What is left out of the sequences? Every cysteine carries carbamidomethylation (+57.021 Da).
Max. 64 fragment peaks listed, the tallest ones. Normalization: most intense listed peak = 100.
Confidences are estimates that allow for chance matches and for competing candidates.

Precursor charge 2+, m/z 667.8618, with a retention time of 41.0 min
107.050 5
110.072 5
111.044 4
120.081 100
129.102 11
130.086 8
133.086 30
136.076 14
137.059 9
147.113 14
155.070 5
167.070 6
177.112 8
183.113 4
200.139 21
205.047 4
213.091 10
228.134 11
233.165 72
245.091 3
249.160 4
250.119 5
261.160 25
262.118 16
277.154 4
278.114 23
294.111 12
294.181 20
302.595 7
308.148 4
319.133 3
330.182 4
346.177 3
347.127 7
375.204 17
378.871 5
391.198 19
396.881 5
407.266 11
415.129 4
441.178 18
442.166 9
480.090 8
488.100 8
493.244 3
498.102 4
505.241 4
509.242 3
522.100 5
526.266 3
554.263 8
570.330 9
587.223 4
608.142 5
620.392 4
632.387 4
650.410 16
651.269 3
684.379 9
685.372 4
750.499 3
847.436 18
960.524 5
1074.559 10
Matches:
1. LFNIYNYLFK: 0.99
Theoretical neutral mass: 1333.7071 Da | Mass error: +1.5 ppm | Share of listed intensity explained: 67% | Bond coverage: 8 of 9 | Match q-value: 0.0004 | Stretches of unproven order: L1-F2
Peak assignments: Imm-F at 120.081, y1-18 at 129.102, y1-17 at 130.086, Imm-Y at 136.076, y1 at 147.113, int(NI-28) at 200.139, int(NI) at 228.134, a2 at 233.165, int(YN-28) at 250.119, b2 at 261.160, int(FN) at 262.118, y2-17 at 277.154, int(YN) at 278.114, y2 at 294.181, b3 at 375.204, int(NIY) at 391.198, y3 at 407.266, int(YNY) at 441.178, int(NIYN) at 505.241, int(IYNY) at 554.263, y4 at 570.330, y5 at 684.379, y6 at 847.436, y7 at 960.524, y8 at 1074.559

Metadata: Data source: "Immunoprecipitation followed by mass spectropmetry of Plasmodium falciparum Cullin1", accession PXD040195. The sample comes from Plasmodium falciparum 3D7. Recorded for this sample: material: parasite lysate (asexual erythrocytic stages); genotype: PfCullin-1 GFP knock-in; treatment: GFP-Trap immunoprecipitation; time: asynchronous culture; medium: RPMI 1640-albumax with human erythrocytes; extract: GFP-Trap eluate, in-gel tryptic digest. Enzyme used for proteolysis: trypsin. MS instrument: Q Exactive HF | fragmentation: HCD.